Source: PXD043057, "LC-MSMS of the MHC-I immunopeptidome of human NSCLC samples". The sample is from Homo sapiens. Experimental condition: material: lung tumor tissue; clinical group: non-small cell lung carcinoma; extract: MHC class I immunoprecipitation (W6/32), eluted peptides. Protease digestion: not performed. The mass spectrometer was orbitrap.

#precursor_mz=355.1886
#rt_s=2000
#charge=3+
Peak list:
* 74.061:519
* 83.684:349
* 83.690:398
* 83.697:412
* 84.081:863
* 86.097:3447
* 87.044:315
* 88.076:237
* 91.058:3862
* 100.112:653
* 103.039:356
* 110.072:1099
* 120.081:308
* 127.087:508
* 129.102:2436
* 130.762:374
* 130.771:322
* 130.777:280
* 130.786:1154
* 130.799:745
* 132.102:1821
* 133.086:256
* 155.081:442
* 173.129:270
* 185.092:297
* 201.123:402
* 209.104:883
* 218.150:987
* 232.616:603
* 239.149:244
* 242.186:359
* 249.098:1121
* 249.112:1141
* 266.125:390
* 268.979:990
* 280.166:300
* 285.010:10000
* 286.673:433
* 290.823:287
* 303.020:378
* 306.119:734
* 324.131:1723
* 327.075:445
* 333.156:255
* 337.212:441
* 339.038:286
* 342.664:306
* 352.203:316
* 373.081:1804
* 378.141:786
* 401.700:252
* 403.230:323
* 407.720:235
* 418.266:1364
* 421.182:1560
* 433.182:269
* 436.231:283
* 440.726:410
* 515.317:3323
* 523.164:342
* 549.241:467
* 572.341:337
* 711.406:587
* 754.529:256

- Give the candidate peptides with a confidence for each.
  AHDPAGPSLKA
Confidence: very strong

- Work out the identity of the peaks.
  imm. L/I = 86.097; y5 = 515.317; b3 = 324.131; b4 = 421.182; y4 = 418.266; imm. H = 110.072; y2 = 218.150; b2 = 209.104; imm. K-NH3 = 84.081; b3-H2O = 306.119; b6 = 549.241; y6^2+ = 286.673; y2-NH3 = 201.123; y6 = 572.341

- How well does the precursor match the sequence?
  From the calculated m/z, 355.1892, an error of -1.7 ppm follows.